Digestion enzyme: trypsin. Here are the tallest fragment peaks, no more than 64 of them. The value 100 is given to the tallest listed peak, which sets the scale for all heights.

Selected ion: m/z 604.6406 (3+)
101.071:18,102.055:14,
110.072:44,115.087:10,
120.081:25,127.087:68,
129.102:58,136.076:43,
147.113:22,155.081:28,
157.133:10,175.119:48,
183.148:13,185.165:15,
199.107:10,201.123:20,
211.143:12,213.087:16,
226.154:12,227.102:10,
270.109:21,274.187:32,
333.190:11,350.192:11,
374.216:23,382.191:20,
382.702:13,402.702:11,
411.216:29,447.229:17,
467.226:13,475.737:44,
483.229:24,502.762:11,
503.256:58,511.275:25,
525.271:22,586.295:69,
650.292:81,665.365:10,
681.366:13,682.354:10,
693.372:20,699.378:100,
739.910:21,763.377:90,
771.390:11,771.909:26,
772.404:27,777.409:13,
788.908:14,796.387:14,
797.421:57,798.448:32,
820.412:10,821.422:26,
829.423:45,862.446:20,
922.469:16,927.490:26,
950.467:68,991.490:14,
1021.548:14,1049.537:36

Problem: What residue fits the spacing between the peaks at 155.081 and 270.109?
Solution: Between the peaks lies a gap of 115.028, matching aspartate (D), for which the residue mass is 115.027.

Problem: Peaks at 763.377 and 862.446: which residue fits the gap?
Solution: The difference is 99.069, which corresponds to valine (V), residue mass 99.068.

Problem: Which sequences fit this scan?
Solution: GPDGRPLQEVIM(ox)EQAR
Assignment confidence: firm, 99%

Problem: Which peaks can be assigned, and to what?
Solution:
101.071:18 Q immonium,102.055:14 E immonium,
110.072:44 ?,115.087:10 ?,
120.081:25 ?,127.087:68 a2,
129.102:58 ?,136.076:43 ?,
147.113:22 ?,155.081:28 b2,
157.133:10 ?,175.119:48 y1,
183.148:13 int. PL-CO,185.165:15 ?,
199.107:10 ?,201.123:20 ?,
211.143:12 int. PL,213.087:16 int. PD,
226.154:12 ?,227.102:10 ?,
270.109:21 b3,274.187:32 ?,
333.190:11 ?,350.192:11 y6-CH4SO^2,
374.216:23 y3,382.191:20 y6^2,
382.702:13 ?,402.702:11 b8-NH3^2,
411.216:29 b8^2,447.229:17 ?,
467.226:13 b9-NH3^2,475.737:44 b9^2,
483.229:24 b5,502.762:11 ?,
503.256:58 y4,511.275:25 ?,
525.271:22 b10^2,586.295:69 y5-CH4SO,
650.292:81 y5,665.365:10 ?,
681.366:13 ?,682.354:10 ?,
693.372:20 b7,699.378:100 y6-CH4SO,
739.910:21 y13-CH4SO^2,763.377:90 y6,
771.390:11 ?,771.909:26 y13^2,
772.404:27 y13^2 M+1,777.409:13 ?,
788.908:14 ?,796.387:14 ?,
797.421:57 y14-CH4SO^2,798.448:32 y7-CH4SO,
820.412:10 y14-H2O^2,821.422:26 b8,
829.423:45 y14^2,862.446:20 y7,
922.469:16 a9,927.490:26 y8-CH4SO,
950.467:68 b9,991.490:14 y8,
1021.548:14 a10,1049.537:36 b10

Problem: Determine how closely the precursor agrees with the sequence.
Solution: The computed m/z is 604.6405; the error is therefore +0.2 ppm.

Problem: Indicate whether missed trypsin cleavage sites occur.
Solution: None.

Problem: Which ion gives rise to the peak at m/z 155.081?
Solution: The peak at m/z 155.081 belongs to b2, i.e. the first 2 residues (GP), charge 1+.

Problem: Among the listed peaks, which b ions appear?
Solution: b2, b3, b5, b7, b8, b9 and b10.